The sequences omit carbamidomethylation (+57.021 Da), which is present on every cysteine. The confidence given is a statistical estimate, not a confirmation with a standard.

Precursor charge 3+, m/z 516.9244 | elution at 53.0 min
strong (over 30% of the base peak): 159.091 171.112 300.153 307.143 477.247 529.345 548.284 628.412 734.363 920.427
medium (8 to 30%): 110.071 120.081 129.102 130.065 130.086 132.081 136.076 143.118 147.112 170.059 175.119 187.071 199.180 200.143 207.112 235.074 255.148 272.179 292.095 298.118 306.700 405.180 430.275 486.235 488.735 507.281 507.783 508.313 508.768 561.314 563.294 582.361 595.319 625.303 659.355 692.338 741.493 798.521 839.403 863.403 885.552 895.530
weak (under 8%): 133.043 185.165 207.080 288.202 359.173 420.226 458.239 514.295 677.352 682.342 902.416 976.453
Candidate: WLATTHFEPYGAR - confident
Elemental formula: C73H101N19O19
Calculated mass: 1547.7521 Da
Precursor mass error: -0.5 ppm
Cleavages seen: 6 of 12
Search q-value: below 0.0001
Protein match: Aminopeptidase N (A0A7M7QJD4)
Organism: Nasonia vitripennis
Measured neutral mass: 1547.751 Da
Assigned peaks:
110.071 → immonium H
120.081 → immonium F
136.076 → immonium Y
159.091 → immonium W
175.119 → y1
272.179 → a2
488.735 → y8^2+
563.294 → y5
625.303 → y11^2+
692.338 → y6
839.403 → y7
976.453 → y8

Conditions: The sample material stems from Nasonia vitripennis. Digestion: trypsin. The instrument was Q Exactive HF.